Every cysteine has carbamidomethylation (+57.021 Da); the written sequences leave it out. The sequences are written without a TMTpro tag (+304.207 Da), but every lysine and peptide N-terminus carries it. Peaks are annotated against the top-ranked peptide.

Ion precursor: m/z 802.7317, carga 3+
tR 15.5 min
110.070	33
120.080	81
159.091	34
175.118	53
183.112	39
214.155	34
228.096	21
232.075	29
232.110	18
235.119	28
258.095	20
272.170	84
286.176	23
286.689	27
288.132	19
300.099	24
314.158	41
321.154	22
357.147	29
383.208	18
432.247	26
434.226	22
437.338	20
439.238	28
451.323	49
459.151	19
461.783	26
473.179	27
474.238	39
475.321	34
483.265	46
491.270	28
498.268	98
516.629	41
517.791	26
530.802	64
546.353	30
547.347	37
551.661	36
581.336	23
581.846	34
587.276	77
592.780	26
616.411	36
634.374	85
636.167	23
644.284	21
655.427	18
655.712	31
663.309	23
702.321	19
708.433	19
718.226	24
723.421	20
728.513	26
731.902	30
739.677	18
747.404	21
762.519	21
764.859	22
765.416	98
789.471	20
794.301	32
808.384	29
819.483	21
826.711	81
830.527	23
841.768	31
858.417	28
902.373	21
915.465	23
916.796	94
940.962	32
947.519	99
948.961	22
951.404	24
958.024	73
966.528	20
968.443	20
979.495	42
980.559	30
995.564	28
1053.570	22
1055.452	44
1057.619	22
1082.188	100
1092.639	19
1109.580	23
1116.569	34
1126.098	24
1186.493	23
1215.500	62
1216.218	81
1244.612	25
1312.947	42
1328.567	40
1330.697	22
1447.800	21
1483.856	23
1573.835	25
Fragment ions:
ion	m/z
y1 +R	175.118
y2 +P	272.170
y4 +PE	498.268
y6 +FY	808.384
y7 +C	968.443
y8 +S	1055.452
y9 +C	1215.500
y10 +I	1328.567
y12^2+ +SL	764.859
b2 +EL	547.347
b3 +S	634.374
b4 +M	765.416
y3-18	383.208
y7-17	951.404
b4-18	747.404
b6-18	947.519
internal SLIC	474.238
F immonium	120.080
Plausible peptides:
1) ELSMLSLICSCFYPEPR, probability 99%
PTMs: only the fixed ones; Elemental formula: C100[13C]7H169N23[15N]2O31S3; Theoretical neutral mass: 2405.1754 Da; Intensity explained: 27%; Bond coverage: 12 of 16; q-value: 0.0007; Protein: Stathmin-2 (STMN2, Q93045); Position in protein: 14-30; Organism: Homo sapiens; Neutral mass: 2405.173 Da; Order taken from the database: E1-L2, S6-L7, F12-Y13, P14-E15

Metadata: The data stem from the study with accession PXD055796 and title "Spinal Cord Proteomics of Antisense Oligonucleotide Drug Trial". The origin of the sample is Homo sapiens. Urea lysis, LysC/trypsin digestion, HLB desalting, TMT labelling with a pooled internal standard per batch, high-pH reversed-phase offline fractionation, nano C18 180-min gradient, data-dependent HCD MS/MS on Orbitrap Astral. The sample: run type: fraction series; material: spinal cord tissue; extract: high-pH reversed-phase peptide fraction; fraction: 23. The proteins had been digested by trypsin. Run on Orbitrap Astral, fragmented with HCD.